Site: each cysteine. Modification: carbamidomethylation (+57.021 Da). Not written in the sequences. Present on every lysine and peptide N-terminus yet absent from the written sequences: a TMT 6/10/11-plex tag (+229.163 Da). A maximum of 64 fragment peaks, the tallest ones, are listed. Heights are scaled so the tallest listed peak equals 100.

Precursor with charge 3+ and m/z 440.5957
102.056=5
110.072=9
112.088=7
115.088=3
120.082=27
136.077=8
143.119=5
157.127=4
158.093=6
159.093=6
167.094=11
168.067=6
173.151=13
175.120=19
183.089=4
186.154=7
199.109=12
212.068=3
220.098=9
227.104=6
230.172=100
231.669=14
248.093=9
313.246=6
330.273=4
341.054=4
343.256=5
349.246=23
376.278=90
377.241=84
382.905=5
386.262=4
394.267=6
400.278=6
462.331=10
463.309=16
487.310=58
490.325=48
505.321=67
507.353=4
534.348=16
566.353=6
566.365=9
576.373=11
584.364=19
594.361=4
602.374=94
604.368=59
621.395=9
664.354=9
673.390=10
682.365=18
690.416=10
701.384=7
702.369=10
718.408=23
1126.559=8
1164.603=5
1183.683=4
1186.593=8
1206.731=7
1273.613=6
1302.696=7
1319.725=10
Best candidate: FINNPEK
How sure: high
Close rivals: none close
Calculated monoisotopic mass: 1318.7651 Da
Explained intensity: 68%
Protein match: Chaperonin GroEL (groEL, Q0KDR7)
Position in protein: 204-210
Species: Cupriavidus necator
Neutral mass: 1318.765 Da
Fragment matches:
102.056,immonium E
120.082,immonium F
199.109,int(PE-CO)
227.104,int(PE)
230.172,intact tag
349.246,a1
376.278,y1
377.241,b1
462.331,a2
487.310,y2-H2O
490.325,b2
505.321,y2
576.373,a3
584.364,y3-H2O
602.374,y3
604.368,b3
690.416,a4
701.384,b4-NH3
718.408,b4

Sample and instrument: In terms of species, the sample is from Cupriavidus necator H16. Experimental condition: strain: H16; material: cells. Protease: trypsin. Analysis was carried out on Q Exactive. Where isotope peaks gave a fragment's charge, it was converted to its singly charged m/z.